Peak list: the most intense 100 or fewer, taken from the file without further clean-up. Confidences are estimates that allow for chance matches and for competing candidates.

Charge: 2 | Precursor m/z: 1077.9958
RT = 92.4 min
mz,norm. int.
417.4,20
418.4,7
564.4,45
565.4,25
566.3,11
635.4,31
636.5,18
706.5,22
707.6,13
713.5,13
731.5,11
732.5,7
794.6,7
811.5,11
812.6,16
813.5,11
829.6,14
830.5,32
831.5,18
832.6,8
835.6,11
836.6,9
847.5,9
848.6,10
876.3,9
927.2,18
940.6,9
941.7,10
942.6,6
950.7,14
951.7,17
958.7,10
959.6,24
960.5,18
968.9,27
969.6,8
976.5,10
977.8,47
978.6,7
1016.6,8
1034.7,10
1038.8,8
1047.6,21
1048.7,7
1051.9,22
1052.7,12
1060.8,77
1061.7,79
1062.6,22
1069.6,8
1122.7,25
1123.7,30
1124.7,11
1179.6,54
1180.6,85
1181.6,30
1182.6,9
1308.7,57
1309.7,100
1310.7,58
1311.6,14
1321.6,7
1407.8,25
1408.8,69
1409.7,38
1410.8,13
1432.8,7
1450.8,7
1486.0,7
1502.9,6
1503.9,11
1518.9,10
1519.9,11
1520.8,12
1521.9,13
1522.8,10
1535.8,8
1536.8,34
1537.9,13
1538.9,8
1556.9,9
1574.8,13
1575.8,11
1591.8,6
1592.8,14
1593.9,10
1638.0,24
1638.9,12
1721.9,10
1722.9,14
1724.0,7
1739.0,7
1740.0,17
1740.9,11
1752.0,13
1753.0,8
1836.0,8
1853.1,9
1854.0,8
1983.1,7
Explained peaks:
ion	m/z
y3	417.4
y4	564.4
y5	635.4
y6	706.5
y7	835.6
y9	1122.7
y10	1179.6
y11	1308.7
y12	1407.8
y13	1535.8
b8	847.5
b9	976.5
b14	1520.8
b15	1591.8
b16	1739.0
b7-NH3	731.5
b8-H2O	829.6
b8-NH3	830.5
b10-NH3	1016.6
b13-NH3	1432.8
b14-H2O	1502.9
b15-NH3	1574.8
y3 isotope	418.4
b7-NH3 isotope	732.5
b8-NH3 isotope	831.5
b14 isotope	1521.9
b15-NH3 isotope	1575.8
ID: TTTTNTQVEGD[+57.0215]DEAAFLER (leaning, 75%); TTTTNTQVEGDD[+57.0215]EAAFLER (doubtful, 10%)
The fragments leave the site open.
Protein: Caldesmon (CALD1, Q05682)

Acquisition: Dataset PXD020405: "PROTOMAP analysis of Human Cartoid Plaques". In terms of species, the sample is from Homo sapiens. Conditions of this sample: material: carotid atherosclerotic plaque tissue; clinical group: carotid atherosclerosis; method: SDS-PAGE in-gel tryptic digest, label-free LC-MS/MS; fraction: gel band 4. enzyme=trypsin. The method of fragmentation was CID. Fragment tolerance: 0.5 m/z.